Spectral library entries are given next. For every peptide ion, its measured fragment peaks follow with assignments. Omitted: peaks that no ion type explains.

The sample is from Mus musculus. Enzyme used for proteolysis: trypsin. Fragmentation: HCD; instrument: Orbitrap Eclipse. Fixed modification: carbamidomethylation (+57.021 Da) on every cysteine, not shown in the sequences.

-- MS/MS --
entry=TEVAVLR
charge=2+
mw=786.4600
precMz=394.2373
#mz, Intensity [%], label
72.080, 38, imm. V
74.060, 23, a1+
84.044, 24, imm. E-H2O
86.096, 79, imm. L/I
102.054, 27, imm. E
143.117, 17, int. VA-CO
158.092, 7, y1-NH3+
171.112, 12, int. VA
175.118, 43, y1+
185.164, 8, int. VL-CO
203.102, 74, a2+
213.086, 12, b2-H2O+
213.160, 5, int. VL
231.097, 45, b2+
270.181, 8, int. VAV
271.176, 24, y2-NH3+
288.202, 16, y2+
370.242, 6, y3-NH3+
387.271, 27, y3+
458.308, 56, y4+
557.376, 100, y5+
668.409, 4, y6-H2O+
686.418, 12, y6+
Reliability: 99%

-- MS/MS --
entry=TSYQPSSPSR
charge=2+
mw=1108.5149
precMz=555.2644
#mz, Intensity [%], label
84.045, 3, imm. Q-NH3
101.072, 4, imm. Q
136.078, 33, imm. Y
161.094, 5, a2+
171.079, 1, b2-H2O+
175.121, 2, y1+
189.090, 6, b2+
223.111, 3, int. SY-CO
251.106, 2, int. SY
292.134, 15, int. YQ
315.669, 5, y6++
334.145, 11, b3-H2O+
342.183, 2, y3-NH3+
352.156, 2, b3+
359.210, 4, y3+
369.183, 7, int. PSSP
370.695, 8, y7-H2O++
379.168, 2, int. SYQ
446.244, 2, y4+
452.719, 2, y8-NH3++
462.206, 1, b4-H2O+
480.219, 2, b4+
533.276, 5, y5+
612.321, 3, y6-H2O+
613.306, 2, y6-NH3+
630.331, 100, y6+
740.381, 2, y7-H2O+
741.366, 7, y7-NH3+
758.393, 12, y7+
904.428, 1, y8-NH3+
921.456, 8, y8+
Reliability: 99%

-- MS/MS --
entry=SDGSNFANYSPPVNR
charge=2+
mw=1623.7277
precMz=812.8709
#mz, Intensity [%], label
120.081, 4, imm. F
136.075, 8, imm. Y
175.118, 16, y1+
202.082, 5, int. SN
203.065, 9, b2+
242.075, 3, b3-H2O+
259.103, 4, int. GSN
260.086, 6, b3+
289.161, 10, y2+
408.220, 4, int. PPVN
443.154, 5, b5-H2O+
444.134, 7, b5-NH3+
461.160, 4, b5+
485.283, 12, y4+
565.310, 17, y5-NH3+
582.336, 100, y5+
608.233, 4, b6+
652.346, 4, y6-NH3+
669.368, 54, y6+
832.430, 41, y7+
929.443, 5, y8-NH3+
946.472, 48, y8+
1000.488, 5, y9-NH3+
1017.509, 57, y9+
1164.578, 23, y10+
1278.604, 5, y11+
Reliability: 99%

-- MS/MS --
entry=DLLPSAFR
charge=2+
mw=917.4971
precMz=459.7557
#mz, Intensity [%], label
86.096, 32, imm. L/I
120.081, 5, imm. F
158.092, 2, y1-NH3+
175.119, 8, y1+
185.092, 1, int. PS
201.123, 61, a2+
229.118, 36, b2+
238.118, 2, int. PSA-H2O
256.129, 2, int. PSA
289.158, 28, y5++
305.160, 2, y2-NH3+
322.188, 1, y2+
342.202, 1, b3+
345.700, 2, y6++
393.225, 3, y3+
403.197, 2, int. PSAF
480.256, 15, y4+
559.298, 4, y5-H2O+
560.282, 5, y5-NH3+
577.308, 100, y5+
690.391, 13, y6+
Reliability: 99%

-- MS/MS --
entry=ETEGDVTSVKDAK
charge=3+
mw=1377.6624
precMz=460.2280
#mz, Intensity [%], label
102.055, 51, a1+
129.102, 64, y1-H2O+
130.086, 12, y1-NH3+
147.113, 29, y1+
200.139, 10, y2-H2O+
201.123, 15, y2-NH3+
203.103, 21, a2+
213.087, 34, b2-H2O+
218.150, 100, y2+
231.098, 15, b2+
272.124, 8, int. GDV
284.088, 21, int. EGD-H2O
302.099, 17, int. EGD
315.168, 4, y3-H2O+
333.177, 21, y3+
343.198, 4, int. VKD
373.172, 10, int. GDVT
374.715, 23, y7++
424.249, 10, y8++
430.231, 13, int. SVKD
443.263, 5, y4-H2O+
481.762, 6, y9++
501.269, 7, y10-H2O++
510.273, 9, y10++
514.182, 4, b5-H2O+
560.340, 16, y5+
565.791, 8, y11-H2O++
629.366, 4, y6-H2O+
630.350, 10, y6-NH3+
647.370, 46, y6+
730.416, 5, y7-H2O+
748.422, 47, y7+
847.494, 5, y8+
Reliability: 99%

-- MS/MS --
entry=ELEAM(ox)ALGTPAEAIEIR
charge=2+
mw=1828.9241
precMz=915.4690
#mz, Intensity [%], label
102.055, 3, a1+
158.093, 3, y1-NH3+
159.077, 3, int. GT
169.097, 2, int. PA
175.119, 14, y1+
191.085, 3, int. AM(ox)-CO
201.087, 6, int. EA
215.139, 13, a2+
219.080, 10, int. AM(ox)
225.123, 9, b2-H2O+
243.135, 9, b2+
288.203, 15, y2+
290.118, 7, int. AM(ox)A
298.140, 3, int. PAE
314.174, 3, int. LEA
330.112, 10, int. EAM(ox)-H2O
332.163, 4, int. M(ox)AL
348.122, 9, int. EAM(ox)
354.167, 12, b3-H2O+
369.180, 4, int. PAEA
372.177, 6, b3+
417.244, 6, y3+
419.160, 5, int. EAM(ox)A
425.204, 17, b4-H2O+
443.210, 5, b4+
461.206, 3, int. LEAM(ox)
482.264, 2, int. PAEAI
530.335, 4, y4+
572.240, 17, b5-H2O+
590.255, 4, b5+
597.291, 5, b6-CH4SO+
601.368, 12, y5+
611.302, 3, int. PAEAIE
643.277, 6, b6-H2O+
661.284, 6, b6+
774.383, 4, b7+
883.475, 5, p-CH4SO++
898.499, 71, y8+
999.548, 19, y9+
1038.557, 13, y10-H2O+
1056.570, 100, y10+
1169.653, 37, y11+
1240.692, 32, y12+
1323.733, 11, y13-CH4SO+
1387.733, 6, y13+
Reliability: 99%